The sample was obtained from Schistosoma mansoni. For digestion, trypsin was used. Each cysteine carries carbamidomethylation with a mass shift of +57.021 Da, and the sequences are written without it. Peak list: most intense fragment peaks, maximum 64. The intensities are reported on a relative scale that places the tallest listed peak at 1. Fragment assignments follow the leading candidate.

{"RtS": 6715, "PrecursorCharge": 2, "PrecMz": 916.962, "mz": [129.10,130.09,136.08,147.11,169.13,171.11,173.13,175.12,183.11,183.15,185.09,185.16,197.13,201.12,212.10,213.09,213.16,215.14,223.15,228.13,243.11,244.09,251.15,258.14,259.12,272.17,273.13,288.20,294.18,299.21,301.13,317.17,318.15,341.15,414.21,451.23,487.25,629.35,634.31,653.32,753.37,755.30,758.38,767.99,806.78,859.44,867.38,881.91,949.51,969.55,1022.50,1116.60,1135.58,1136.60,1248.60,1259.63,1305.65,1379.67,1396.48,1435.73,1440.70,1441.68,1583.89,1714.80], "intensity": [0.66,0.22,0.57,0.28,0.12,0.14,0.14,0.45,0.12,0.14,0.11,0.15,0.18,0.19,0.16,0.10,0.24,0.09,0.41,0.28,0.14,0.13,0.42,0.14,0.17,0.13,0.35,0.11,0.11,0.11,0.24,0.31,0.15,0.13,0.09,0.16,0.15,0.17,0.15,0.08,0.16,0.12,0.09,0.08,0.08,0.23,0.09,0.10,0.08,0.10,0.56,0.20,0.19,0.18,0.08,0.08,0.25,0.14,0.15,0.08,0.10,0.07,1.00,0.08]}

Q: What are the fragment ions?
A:
175.12 y_1 +R
629.35 y_5
758.38 y_6 +E
859.44 y_7 +T
1022.50 y_8 +Y
1135.58 y_9 +I
171.11 b_2 +IG
228.13 b_3 +G
136.08 imm Y

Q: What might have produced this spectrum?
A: IGGVQNEIYTEGLHFR - good

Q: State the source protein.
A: Prohibitin (G4VS58), residues 47 to 62.

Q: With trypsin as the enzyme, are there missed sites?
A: Zero missed sites.